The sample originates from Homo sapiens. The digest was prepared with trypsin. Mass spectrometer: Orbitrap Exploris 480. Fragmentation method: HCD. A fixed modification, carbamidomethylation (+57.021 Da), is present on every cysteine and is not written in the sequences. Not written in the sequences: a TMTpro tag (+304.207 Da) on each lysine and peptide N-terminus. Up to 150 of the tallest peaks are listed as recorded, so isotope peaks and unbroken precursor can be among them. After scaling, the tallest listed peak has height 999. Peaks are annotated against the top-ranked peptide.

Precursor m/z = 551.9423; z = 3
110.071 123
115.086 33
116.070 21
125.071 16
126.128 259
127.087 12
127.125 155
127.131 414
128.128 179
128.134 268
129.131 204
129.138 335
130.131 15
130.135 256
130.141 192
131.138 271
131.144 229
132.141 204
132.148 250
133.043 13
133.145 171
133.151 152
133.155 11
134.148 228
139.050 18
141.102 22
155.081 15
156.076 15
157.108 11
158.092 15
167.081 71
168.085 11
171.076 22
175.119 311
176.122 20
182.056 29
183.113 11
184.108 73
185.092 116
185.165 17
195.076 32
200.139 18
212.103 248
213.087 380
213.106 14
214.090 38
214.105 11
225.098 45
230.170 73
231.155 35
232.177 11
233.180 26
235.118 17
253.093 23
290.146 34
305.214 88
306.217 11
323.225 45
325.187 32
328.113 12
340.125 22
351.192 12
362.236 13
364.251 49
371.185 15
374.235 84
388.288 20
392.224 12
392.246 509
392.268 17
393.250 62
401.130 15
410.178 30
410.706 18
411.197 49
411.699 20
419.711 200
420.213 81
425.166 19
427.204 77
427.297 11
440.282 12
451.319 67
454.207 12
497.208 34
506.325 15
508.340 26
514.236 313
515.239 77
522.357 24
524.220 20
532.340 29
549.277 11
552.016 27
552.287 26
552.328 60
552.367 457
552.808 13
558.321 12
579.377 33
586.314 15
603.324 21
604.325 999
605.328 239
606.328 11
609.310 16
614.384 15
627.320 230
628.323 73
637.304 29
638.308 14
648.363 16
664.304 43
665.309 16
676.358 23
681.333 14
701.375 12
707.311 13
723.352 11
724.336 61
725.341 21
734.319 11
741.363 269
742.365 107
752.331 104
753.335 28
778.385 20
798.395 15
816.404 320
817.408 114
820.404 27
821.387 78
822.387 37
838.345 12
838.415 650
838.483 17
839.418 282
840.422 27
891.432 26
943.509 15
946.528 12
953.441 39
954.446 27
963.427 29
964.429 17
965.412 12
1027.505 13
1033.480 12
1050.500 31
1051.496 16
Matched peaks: 175.119 y1 +R; 290.146 y2 +D; 427.204 y3 +H; 214.105 y3(2+); 514.236 y4 +S; 627.320 y5 +L; 741.363 y6 +N; 371.185 y6(2+); 838.415 y7 +P; 419.711 y7(2+); 953.441 y8 +D; 1050.500 y9 +P; 392.246 b1 +S; 604.325 b3 +PD; 701.375 b4 +P; 816.404 b5 +D; 1027.505 b7 +PN; 157.108 y1-H2O; 158.092 y1-NH3; 410.178 y3-NH3; 497.208 y4-NH3; 609.310 y5-H2O; 723.352 y6-H2O; 724.336 y6-NH3; 820.404 y7-H2O; 821.387 y7-NH3; 410.706 y7-H2O(2+); 411.197 y7-NH3(2+); 586.314 b3-H2O; 798.395 b5-H2O; 364.251 a1; 184.108 internal-PN-CO; 185.092 internal-PD-CO; 212.103 internal-PN; 213.087 internal-PD; 225.098 internal-SH; 253.093 internal-HD; 325.187 internal-PNL; 328.113 internal-DPD; 340.125 internal-SHD; 425.166 internal-PDPD; 549.277 internal-PNLSH; 664.304 internal-PNLSHD; 110.071 imm. H; 305.214 whole tag; 126.128 reporter ion; 127.125 reporter ion; 127.131 reporter ion; 128.128 reporter ion; 128.134 reporter ion; 129.131 reporter ion; 129.138 reporter ion; 130.131 reporter ion; 130.135 reporter ion; 130.141 reporter ion; 131.138 reporter ion; 131.144 reporter ion; 132.141 reporter ion; 132.148 reporter ion; 133.145 reporter ion; 133.151 reporter ion; 133.155 reporter ion; 134.148 reporter ion; 176.122 y1 13C; 213.106 internal-PN 13C; 214.090 internal-PD 13C; 306.217 whole tag 13C; 393.250 b1 13C; 411.699 y7-NH3(2+) 13C; 420.213 y7(2+) 13C; 515.239 y4 13C; 605.328 b3 13C; 606.328 b3 13C2; 628.323 y5 13C; 665.309 internal-PNLSHD 13C; 725.341 y6-NH3 13C; 742.365 y6 13C; 817.408 b5 13C; 822.387 y7-NH3 13C; 839.418 y7 13C; 840.422 y7 13C2; 954.446 y8 13C; 1051.496 y9 13C
Candidate: SPDPDPNLSHDR
Match confidence: 99%
Elemental formula: C63[13C]7H109N19[15N]2O25 | Calculated monoisotopic mass: 1652.8079 Da | Share of listed intensity explained: 84% | Backbone bonds with an ion: 10 of 11 | Precursor neutral mass: 1652.805 Da